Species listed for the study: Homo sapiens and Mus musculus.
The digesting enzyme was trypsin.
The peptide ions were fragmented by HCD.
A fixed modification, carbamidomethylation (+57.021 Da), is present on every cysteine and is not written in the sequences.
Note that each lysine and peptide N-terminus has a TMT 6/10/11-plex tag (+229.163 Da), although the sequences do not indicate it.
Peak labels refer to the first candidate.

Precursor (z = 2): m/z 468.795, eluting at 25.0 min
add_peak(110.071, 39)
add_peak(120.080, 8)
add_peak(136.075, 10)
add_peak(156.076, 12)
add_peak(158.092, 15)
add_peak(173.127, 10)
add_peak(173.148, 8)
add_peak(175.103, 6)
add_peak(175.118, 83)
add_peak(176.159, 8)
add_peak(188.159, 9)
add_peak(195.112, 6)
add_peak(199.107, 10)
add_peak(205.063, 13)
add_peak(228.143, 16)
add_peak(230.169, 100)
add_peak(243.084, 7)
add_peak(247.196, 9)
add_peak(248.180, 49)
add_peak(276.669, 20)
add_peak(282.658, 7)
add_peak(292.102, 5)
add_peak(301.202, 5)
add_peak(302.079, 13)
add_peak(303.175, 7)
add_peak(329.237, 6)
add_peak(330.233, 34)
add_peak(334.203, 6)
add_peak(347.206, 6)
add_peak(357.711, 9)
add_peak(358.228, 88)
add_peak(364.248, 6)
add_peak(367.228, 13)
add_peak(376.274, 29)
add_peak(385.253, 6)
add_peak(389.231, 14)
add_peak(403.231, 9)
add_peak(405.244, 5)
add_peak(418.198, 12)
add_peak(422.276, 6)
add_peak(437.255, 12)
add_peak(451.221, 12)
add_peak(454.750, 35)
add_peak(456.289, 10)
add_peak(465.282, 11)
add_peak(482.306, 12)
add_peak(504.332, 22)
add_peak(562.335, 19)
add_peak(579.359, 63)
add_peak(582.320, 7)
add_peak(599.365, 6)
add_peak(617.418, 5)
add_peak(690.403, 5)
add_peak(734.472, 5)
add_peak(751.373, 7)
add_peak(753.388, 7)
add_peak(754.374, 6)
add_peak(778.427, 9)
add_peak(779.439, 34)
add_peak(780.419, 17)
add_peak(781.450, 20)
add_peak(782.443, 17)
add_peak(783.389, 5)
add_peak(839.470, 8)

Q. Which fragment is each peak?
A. [(175.118, "y1 +R"), (385.253, "y3 +PL"), (482.306, "y4 +P"), (579.359, "y5 +P"), (301.202, "b1 +A"), (358.228, "b2 +G"), (158.092, "y1-NH3"), (465.282, "y4-NH3"), (562.335, "y5-NH3"), (330.233, "a2"), (230.169, "cleaved tag")]

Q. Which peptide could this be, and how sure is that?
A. AGPPPLR
Probability correct: 95%

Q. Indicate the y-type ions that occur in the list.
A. y1, y3, y4 and y5.

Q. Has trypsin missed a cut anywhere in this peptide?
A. No site was missed.